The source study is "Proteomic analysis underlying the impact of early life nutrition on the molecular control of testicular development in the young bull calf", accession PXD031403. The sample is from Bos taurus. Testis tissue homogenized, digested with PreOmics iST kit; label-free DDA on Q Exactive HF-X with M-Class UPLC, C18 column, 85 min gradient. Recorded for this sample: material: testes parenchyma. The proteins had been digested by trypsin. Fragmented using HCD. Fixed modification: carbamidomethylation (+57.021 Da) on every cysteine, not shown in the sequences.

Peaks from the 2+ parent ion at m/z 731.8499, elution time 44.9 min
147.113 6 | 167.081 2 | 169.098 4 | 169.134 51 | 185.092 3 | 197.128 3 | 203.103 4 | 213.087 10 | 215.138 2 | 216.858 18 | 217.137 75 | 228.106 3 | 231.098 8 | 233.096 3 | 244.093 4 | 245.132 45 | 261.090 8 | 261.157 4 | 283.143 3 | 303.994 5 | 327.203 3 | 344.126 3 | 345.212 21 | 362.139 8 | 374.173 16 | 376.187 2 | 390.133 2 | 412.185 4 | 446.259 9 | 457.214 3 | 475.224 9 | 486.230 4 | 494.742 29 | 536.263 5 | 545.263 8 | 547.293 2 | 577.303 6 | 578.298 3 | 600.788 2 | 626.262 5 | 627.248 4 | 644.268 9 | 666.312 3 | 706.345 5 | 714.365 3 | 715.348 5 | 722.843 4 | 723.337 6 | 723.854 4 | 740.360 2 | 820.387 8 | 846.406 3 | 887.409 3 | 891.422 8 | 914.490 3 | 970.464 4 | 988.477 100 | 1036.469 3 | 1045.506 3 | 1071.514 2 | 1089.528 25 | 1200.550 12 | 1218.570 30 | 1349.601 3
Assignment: LMETPANEMTPTK
Confidence: secure, 99%
Alternatives: n/a
Calculated mass: 1461.6844 Da; Bonds covered: 11 of 12; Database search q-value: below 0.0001; Protein: Cytosol aminopeptidase (LAP3, P00727); Protein positions: 202-214; Species: Bos taurus; Order taken from the database: P11-T12
Ion assignments:
147.113 6 y1 | 167.081 2 none | 169.098 4 internal-PA | 169.134 51 none | 185.092 3 none | 197.128 3 none | 203.103 4 internal-ET-28 | 213.087 10 internal-ET-18 | 215.138 2 none | 216.858 18 none | 217.137 75 a2 | 228.106 3 none | 231.098 8 internal-ET | 233.096 3 internal-MT | 244.093 4 internal-NE | 245.132 45 b2 | 261.090 8 internal-ME | 261.157 4 none | 283.143 3 internal-PAN | 303.994 5 none | 327.203 3 y3-18 | 344.126 3 internal-MET-18 | 345.212 21 y3 | 362.139 8 internal-MET | 374.173 16 b3 | 376.187 2 none | 390.133 2 none | 412.185 4 internal-PANE | 446.259 9 y4 | 457.214 3 b4-18 | 475.224 9 b4 | 486.230 4 y9-17^2 | 494.742 29 y9^2 | 536.263 5 y10-18^2 | 545.263 8 y10^2 | 547.293 2 none | 577.303 6 y5 | 578.298 3 none | 600.788 2 y11-18^2 | 626.262 5 none | 627.248 4 none | 644.268 9 internal-PANEMT | 666.312 3 y12-18^2 | 706.345 5 y6 | 714.365 3 none | 715.348 5 none | 722.843 4 precursor-18^2 | 723.337 6 precursor-17^2 | 723.854 4 none | 740.360 2 none | 820.387 8 y7 | 846.406 3 none | 887.409 3 none | 891.422 8 y8 | 914.490 3 none | 970.464 4 y9-18 | 988.477 100 y9 | 1036.469 3 none | 1045.506 3 none | 1071.514 2 y10-18 | 1089.528 25 y10 | 1200.550 12 y11-18 | 1218.570 30 y11 | 1349.601 3 y12